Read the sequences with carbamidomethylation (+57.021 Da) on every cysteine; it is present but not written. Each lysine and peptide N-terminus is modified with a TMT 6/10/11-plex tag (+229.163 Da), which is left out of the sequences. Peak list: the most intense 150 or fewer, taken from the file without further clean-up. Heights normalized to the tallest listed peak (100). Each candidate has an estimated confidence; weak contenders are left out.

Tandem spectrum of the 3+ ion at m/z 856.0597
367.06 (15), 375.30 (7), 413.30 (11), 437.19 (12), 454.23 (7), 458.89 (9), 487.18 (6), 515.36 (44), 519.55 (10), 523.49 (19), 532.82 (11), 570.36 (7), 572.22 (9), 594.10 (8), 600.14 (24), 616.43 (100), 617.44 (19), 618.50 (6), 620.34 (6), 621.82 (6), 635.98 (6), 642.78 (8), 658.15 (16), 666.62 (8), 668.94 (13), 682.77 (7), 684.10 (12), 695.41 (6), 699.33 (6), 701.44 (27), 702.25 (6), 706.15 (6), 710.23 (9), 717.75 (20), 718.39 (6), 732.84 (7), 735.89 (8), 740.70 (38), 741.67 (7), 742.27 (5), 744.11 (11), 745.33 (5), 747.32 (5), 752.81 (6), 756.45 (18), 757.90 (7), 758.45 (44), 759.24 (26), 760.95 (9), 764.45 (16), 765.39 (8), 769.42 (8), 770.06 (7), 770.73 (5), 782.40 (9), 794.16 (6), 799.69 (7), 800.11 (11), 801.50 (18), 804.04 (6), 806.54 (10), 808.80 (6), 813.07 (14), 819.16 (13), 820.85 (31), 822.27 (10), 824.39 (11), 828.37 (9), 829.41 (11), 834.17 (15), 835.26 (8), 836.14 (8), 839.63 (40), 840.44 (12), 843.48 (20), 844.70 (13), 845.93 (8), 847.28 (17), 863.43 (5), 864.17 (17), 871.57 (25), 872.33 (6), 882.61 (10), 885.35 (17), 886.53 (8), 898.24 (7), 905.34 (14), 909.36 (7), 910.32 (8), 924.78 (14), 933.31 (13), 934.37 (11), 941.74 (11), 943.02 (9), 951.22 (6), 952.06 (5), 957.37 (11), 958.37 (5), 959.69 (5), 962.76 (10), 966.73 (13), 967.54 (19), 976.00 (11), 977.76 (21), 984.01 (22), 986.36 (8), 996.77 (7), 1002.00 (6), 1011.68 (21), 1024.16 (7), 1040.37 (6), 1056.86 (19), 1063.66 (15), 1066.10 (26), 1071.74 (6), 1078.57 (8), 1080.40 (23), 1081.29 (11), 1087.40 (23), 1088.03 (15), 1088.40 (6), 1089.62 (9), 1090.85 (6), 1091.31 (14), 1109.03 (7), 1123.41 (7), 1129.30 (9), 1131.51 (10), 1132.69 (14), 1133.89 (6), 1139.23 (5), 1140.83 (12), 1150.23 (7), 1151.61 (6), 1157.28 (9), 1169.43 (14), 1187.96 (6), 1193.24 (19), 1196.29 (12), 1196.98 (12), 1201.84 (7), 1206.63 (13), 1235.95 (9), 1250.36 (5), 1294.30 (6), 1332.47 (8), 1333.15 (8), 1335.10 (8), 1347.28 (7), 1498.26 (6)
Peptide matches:
1. N(deam)GITPGDCSSLM(ox)SEIGTYFDR (probable)
Modifications: deamidation on N1 and oxidation on M12 | Molecular formula: C105[13C]4H169N26[15N]O40S2 | Calculated monoisotopic mass: 2565.1566 Da | Cleavages seen: 9 of 20 | Protein: Phycocyanin beta subunit (cpcB, B1X534)
Assigned peaks:
y3: 437.19
b3: 515.36
b4: 616.43
b4 isotope: 617.44
y5: 701.44
y5 isotope: 702.25
b12(2+): 740.70
y6: 758.45
b14-H2O(2+): 839.63
y7: 871.57
y17(2+): 976.00
b17(2+): 984.01
b19(2+): 1139.23

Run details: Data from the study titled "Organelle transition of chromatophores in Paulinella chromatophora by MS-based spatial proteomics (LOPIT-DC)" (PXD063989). Sampled organism(s): Paulinella chromatophora. Experimental condition: material: cells; channels: 10 differential centrifugation fractions plus whole cell lysate. The digestion used trypsin. MS/MS on Orbitrap Fusion Lumos, fragmentation by CID. Fragment tolerance: 0.5 m/z.